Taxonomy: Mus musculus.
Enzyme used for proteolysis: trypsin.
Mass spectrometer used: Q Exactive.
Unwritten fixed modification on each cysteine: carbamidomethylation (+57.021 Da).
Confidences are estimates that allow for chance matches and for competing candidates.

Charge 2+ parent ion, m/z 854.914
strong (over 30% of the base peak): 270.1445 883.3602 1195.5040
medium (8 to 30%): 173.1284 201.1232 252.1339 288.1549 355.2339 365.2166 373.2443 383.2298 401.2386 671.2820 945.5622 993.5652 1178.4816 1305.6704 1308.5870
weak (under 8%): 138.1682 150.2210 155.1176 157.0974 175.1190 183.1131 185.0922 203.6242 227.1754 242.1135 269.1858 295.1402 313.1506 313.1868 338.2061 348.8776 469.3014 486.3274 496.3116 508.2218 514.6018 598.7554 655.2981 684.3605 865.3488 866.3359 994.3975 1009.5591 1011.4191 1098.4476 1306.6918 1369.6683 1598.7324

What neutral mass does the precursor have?
The neutral mass is 1707.813 Da, from (m/z − 1.00728) × 2.

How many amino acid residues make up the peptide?
Residues: 15.

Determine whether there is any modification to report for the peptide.
Negative.

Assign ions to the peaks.
157.0974 (internal PS-CO), 173.1284 (a2), 183.1131 (b2-H2O), 185.0922 (internal PS), 201.1232 (b2), 227.1754 (internal IL), 270.1445 (b3-H2O), 288.1549 (b3), 295.1402 (internal PSQ-H2O), 313.1506 (internal PSQ), 373.2443 (a4), 383.2298 (b4-H2O), 401.2386 (b4), 496.3116 (b5-H2O), 508.2218 (y4), 671.2820 (y5), 865.3488 (y7-H2O), 866.3359 (y7-NH3), 883.3602 (y7), 994.3975 (y8-NH3), 1011.4191 (y8), 1098.4476 (y9), 1178.4816 (y10-NH3), 1195.5040 (y10), 1308.5870 (y11)

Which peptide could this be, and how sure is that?
1) LSSILPSQPDYCNSK, almost certain

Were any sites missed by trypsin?
None.

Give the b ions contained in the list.
b2, b3 and b4.